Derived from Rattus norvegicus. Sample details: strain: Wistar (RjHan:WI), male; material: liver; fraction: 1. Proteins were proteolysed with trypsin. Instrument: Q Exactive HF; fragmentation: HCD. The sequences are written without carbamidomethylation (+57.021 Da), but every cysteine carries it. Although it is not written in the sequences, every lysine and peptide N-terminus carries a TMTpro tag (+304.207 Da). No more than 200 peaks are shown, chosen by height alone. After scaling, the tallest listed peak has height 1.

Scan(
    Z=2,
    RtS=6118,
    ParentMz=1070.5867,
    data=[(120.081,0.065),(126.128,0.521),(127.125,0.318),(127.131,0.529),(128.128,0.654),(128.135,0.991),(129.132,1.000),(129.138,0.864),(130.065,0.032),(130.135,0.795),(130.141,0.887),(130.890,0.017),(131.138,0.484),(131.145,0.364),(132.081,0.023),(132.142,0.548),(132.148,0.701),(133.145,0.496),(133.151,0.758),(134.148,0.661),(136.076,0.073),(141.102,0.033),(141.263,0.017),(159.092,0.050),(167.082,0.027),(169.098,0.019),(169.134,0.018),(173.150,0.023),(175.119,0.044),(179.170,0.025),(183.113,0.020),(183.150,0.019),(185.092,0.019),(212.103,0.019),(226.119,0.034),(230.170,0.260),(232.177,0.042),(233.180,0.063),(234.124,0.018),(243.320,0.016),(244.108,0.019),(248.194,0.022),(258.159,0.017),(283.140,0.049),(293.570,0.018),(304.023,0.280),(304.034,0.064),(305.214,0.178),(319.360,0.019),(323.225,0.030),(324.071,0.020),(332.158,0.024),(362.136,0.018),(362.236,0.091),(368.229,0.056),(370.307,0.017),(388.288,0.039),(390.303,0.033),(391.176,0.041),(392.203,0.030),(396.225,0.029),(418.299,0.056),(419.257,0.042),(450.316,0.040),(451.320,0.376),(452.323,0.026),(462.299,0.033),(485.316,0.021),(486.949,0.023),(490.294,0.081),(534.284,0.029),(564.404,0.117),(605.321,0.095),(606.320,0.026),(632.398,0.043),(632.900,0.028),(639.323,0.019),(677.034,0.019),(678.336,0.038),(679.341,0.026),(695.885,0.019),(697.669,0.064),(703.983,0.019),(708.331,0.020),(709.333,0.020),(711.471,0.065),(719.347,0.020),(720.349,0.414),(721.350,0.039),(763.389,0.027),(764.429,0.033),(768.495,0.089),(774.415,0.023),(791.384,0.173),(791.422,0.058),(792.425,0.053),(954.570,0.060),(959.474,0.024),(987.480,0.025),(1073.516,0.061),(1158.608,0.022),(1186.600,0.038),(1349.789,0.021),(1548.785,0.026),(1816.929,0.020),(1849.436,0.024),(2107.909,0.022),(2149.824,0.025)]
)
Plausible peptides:
1) GQDDAPAGGIWGFIK - 99%
Modified residues: only the fixed ones; Calculated mass: 2139.1610 Da; Explained intensity: 85%; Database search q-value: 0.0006; Source protein: Protein PRRC1 (Prrc1, Q3T1I4); Protein positions: 202-216; Protein's organism: Rattus norvegicus; Observed mass: 2139.159 Da; Order not shown by the fragments: P6-A7
Assigned peaks: 451.320 is y1; 564.404 is y2; 711.471 is y3; 768.495 is y4; 954.570 is y5; 1349.789 is y10; 362.236 is b1; 490.294 is b2; 605.321 is b3; 720.349 is b4; 791.384 is b5; 959.474 is b7; 1073.516 is b9; 1186.600 is b10; 462.299 is a2; 763.389 is a5; 1158.608 is a10; 141.102 is internal AP-CO; 169.098 is internal AP; 226.119 is internal PAG; 244.108 is internal WG; 283.140 is internal PAGG; 391.176 is internal WGF; 396.225 is internal PAGGI; 120.081 is imm(F); 159.092 is imm(W); 305.214 is tag ion; 126.128 is reporter; 127.125 is reporter; 127.131 is reporter; 128.128 is reporter; 128.135 is reporter; 129.132 is reporter; 129.138 is reporter; 130.135 is reporter; 130.141 is reporter; 131.138 is reporter; 131.145 is reporter; 132.142 is reporter; 132.148 is reporter; 133.145 is reporter; 133.151 is reporter; 134.148 is reporter; 452.323 is y1 isotope; 606.320 is b3 isotope; 721.350 is b4 isotope